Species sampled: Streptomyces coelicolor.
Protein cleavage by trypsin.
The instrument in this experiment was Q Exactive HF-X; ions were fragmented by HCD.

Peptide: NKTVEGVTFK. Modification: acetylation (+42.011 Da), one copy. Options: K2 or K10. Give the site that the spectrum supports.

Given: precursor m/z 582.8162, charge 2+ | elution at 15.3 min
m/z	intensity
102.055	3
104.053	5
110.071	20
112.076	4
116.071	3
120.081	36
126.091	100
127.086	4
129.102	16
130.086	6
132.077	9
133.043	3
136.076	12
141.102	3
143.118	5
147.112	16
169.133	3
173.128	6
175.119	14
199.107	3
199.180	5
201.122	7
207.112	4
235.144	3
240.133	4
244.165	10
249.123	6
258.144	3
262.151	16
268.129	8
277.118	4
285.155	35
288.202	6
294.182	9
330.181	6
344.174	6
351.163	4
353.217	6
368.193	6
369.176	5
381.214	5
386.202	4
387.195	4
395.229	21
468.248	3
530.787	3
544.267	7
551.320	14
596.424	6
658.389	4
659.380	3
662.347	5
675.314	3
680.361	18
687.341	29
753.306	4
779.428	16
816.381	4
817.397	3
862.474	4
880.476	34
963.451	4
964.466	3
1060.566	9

Modification site K2, peptide NK[Acetyl]TVEGVTFK. The assignment to K2 agrees with b2 at 285.155, y3 at 395.229 and y8 at 880.476, while the assignment to K10 does not.

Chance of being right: 0.99
Assigned peaks: immonium E at 102.055, immonium F at 120.081, immonium K(ac)-NH3 at 126.091, y1-H2O at 129.102, y1-NH3 at 130.086, immonium K(ac) at 143.118, y1 at 147.112, internal GVT-H2O at 240.133, internal GVT at 258.144, b2-NH3 at 268.129, b2 at 285.155, y2 at 294.182, b3-H2O at 368.193, b3-NH3 at 369.176, y7-H2O++ at 381.214, b3 at 386.202, y3 at 395.229, b4-NH3 at 468.248, y5 at 551.320, y6-H2O at 662.347, y6 at 680.361, y7 at 779.428, y8 at 880.476